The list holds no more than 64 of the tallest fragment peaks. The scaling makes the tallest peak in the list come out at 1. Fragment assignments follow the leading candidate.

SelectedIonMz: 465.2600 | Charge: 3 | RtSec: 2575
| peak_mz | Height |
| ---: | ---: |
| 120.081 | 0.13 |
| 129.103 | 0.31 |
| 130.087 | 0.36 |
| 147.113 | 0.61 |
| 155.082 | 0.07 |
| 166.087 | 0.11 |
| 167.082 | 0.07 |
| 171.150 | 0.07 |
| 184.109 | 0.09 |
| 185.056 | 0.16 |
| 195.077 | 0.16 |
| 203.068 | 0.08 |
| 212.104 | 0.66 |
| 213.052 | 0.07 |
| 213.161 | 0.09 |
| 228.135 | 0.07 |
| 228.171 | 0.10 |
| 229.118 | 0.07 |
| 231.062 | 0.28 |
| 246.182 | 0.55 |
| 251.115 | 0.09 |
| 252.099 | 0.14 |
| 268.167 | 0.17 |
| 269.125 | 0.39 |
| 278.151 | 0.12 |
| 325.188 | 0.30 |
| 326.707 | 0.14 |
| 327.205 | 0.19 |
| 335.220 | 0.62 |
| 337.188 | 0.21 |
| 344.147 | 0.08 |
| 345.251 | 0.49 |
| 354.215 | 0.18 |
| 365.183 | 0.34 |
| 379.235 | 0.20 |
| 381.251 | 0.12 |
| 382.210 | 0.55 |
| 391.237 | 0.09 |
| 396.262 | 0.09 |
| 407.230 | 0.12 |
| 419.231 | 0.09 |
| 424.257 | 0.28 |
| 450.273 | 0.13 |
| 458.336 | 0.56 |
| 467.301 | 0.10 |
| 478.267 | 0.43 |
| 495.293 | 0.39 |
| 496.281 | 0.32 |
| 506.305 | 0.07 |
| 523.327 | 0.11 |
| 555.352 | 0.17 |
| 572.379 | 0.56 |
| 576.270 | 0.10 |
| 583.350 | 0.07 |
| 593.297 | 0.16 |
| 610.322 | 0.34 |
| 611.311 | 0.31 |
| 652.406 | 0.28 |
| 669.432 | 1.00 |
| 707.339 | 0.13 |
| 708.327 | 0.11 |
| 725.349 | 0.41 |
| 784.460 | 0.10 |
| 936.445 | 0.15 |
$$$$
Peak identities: 129.103 is y1-H2O, 130.087 is y1-NH3, 147.113 is y1, 155.082 is PG internal, 184.109 is a2, 195.077 is b2-NH3, 203.068 is DD-CO internal, 212.104 is b2, 213.161 is LV internal, 228.135 is NL internal, 228.171 is y2-H2O, 229.118 is LD internal, 231.062 is DD internal, 246.182 is y2, 251.115 is b3-H2O, 252.099 is b3-NH3, 268.167 is PGL internal, 269.125 is b3, 325.188 is PNL internal, 326.707 is y6-NH3²⁺, 327.205 is NLV internal, 335.220 is y6²⁺, 344.147 is LDD internal, 345.251 is y3, 354.215 is a4, 365.183 is b4-NH3, 381.251 is PGLL internal, 382.210 is b4, 424.257 is PNLV internal, 458.336 is y4, 467.301 is a5, 478.267 is b5-NH3, 495.293 is b5, 496.281 is PGLLD internal, 523.327 is PNLVV internal, 555.352 is y5-NH3, 572.379 is y5, 593.297 is b6-NH3, 610.322 is b6, 652.406 is y6-NH3, 669.432 is y6, 707.339 is b7-H2O, 708.327 is b7-NH3, 725.349 is b7, 784.460 is y7, 936.445 is b9
Peptide: NPGLLDDPNLVVK (fairly high)
PTMs: none
Elemental formula: C62H104N16O20
Calculated monoisotopic mass: 1392.7613 Da
Precursor mass error: -2.2 ppm
Backbone bonds with an ion: 11 of 12
Organism: Homo sapiens
Measured neutral mass: 1392.758 Da

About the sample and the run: Organism(s): Homo sapiens. Digestion enzyme: trypsin. For these spectra the fragmentation method was HCD.